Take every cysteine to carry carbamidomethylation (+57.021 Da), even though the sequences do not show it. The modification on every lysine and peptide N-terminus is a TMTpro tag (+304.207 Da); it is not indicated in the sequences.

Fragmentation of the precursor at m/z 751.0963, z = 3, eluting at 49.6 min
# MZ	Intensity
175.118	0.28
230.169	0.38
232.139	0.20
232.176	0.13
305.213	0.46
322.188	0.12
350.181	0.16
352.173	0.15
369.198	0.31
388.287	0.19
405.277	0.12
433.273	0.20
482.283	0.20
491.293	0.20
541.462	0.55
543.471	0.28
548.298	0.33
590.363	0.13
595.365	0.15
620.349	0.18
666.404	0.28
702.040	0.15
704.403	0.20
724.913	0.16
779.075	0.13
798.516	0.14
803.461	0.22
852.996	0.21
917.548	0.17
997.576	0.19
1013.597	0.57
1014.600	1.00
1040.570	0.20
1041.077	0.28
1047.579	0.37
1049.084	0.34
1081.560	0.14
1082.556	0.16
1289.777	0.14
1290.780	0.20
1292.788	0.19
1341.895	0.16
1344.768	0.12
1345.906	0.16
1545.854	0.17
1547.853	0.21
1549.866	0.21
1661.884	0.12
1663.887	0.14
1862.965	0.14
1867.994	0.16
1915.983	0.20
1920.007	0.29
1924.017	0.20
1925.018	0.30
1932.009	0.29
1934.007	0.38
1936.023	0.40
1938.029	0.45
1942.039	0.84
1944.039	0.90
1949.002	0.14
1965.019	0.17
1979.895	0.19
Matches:
1. QDEEKPLHALLHGR: secure
Precursor error: -2.6 ppm
Share of listed intensity explained: 22%
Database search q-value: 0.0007
Protein: Insulin-like growth factor-binding protein 5 (IGFBP5, P24593)
Residues: 84-97
Species: Homo sapiens
Measured neutral mass: 2250.267 Da
Residues the ladder does not order: E3-K5, P6-L7
Annotation:
175.12	y1
232.14	y2
305.21	whole tag
352.17	y3-NH3
369.20	y3
405.28	a1
433.27	b1
482.28	y4
548.30	b2
595.37	y5
666.40	y6
724.91	b7^2
803.46	y7
1013.60	y9

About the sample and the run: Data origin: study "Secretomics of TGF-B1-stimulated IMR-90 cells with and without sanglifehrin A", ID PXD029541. The sample was prepared from Homo sapiens. The digestion used trypsin.